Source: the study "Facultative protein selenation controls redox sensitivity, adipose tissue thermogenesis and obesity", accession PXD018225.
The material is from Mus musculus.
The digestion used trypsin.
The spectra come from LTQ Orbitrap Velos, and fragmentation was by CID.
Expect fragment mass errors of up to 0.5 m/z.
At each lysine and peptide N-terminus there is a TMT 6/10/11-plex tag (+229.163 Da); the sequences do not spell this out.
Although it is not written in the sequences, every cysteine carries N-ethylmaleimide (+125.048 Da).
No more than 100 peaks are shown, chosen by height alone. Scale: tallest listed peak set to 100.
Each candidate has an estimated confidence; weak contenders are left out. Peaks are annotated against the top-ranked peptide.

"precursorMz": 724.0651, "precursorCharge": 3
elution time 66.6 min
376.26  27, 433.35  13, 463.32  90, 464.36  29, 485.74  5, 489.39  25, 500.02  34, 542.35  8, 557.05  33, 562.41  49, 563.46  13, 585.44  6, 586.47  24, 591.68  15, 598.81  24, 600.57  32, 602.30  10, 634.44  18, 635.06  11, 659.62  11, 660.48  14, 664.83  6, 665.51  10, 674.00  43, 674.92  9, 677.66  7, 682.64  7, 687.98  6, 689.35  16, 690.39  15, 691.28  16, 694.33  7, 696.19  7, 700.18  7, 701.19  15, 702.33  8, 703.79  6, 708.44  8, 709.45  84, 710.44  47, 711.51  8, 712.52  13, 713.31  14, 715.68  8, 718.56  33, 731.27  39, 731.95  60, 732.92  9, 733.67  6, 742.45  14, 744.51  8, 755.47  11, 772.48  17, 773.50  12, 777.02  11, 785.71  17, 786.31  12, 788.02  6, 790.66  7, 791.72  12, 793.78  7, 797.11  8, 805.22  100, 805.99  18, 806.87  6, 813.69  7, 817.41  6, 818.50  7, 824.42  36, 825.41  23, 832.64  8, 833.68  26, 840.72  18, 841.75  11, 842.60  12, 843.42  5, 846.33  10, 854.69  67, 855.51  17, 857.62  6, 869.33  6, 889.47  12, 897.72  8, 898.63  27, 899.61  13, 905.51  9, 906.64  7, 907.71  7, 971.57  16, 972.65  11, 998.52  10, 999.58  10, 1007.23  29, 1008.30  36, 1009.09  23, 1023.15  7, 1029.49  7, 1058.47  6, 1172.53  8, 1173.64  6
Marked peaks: 376.26 = y1+, 463.32 = y2+, 562.41 = y3+, 709.45 = y4+, 824.42 = y5+, 971.57 = y6+, 1172.53 = y8+, 586.47 = b3+, 772.48 = b4+, 998.52 = b6+, 500.02 = b6++, 557.05 = b7++, 600.57 = b8++, 674.00 = b9++, 731.27 = b10++, 805.22 = b11++, 854.69 = b12++, 755.47 = b4-NH3+, 744.51 = a4+, 464.36 = y2+ M+1, 563.46 = y3+ M+1, 710.44 = y4+ M+1, 825.41 = y5+ M+1, 972.65 = y6+ M+1, 1173.64 = y8+ M+1
Possible sequences:
1. RISWPENSFDFVSK, probability 99%
Molecular formula: C95[13C]8H154N22[15N]2O27
Calculated monoisotopic mass: 2169.1624 Da
Mass error: +5.1 ppm
From protein: Serine hydrolase-like protein (Serhl, Q9EPB5)
Organism: Mus musculus
Order taken from the database: R1-S3, P5-E6